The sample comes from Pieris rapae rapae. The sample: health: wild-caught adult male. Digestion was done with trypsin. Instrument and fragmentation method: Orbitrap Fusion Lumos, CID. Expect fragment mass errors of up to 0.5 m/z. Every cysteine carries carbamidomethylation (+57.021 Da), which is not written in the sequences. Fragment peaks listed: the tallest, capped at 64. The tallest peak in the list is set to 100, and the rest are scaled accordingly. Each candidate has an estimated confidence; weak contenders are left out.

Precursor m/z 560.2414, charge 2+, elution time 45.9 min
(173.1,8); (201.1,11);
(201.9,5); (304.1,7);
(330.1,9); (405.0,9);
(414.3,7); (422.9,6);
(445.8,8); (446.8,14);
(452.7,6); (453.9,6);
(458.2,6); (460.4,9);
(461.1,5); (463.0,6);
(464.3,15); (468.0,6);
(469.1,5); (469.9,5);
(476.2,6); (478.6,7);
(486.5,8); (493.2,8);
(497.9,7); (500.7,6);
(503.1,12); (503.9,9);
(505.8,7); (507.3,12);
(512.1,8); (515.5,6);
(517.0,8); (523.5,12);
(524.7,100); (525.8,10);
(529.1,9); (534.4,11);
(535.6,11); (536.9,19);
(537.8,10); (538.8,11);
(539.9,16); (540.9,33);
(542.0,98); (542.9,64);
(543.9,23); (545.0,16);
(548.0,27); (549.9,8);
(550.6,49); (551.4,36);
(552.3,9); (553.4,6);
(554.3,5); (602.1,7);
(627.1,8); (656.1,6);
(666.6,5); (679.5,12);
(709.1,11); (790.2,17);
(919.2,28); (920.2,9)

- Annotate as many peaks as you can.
  * 304.1 = y2 +ER
* 464.3 = y3 +C
* 627.1 = y4 +Y
* 790.2 = y5 +Y
* 919.2 = y6 +E
* 460.4 = y6++
* 201.1 = b2 +SL
* 330.1 = b3 +E
* 493.2 = b4 +Y
* 656.1 = b5 +Y
* 173.1 = a2
* 920.2 = y6 isotope

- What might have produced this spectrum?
  SLEYYCER (confident, 99%)

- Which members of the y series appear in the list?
  y2, y3, y4, y5 and y6.

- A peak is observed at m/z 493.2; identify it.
  mz=493.2; ion=b4; description=the first 4 residues (SLEY), charge 1+

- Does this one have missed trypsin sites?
  No.

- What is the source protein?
  DUF3456 domain-containing protein (PIBRA_LOCUS6216, A0A9P0TC68, Pieris brassicae), residues 133 to 140 (other genes whose proteins hold it: 1).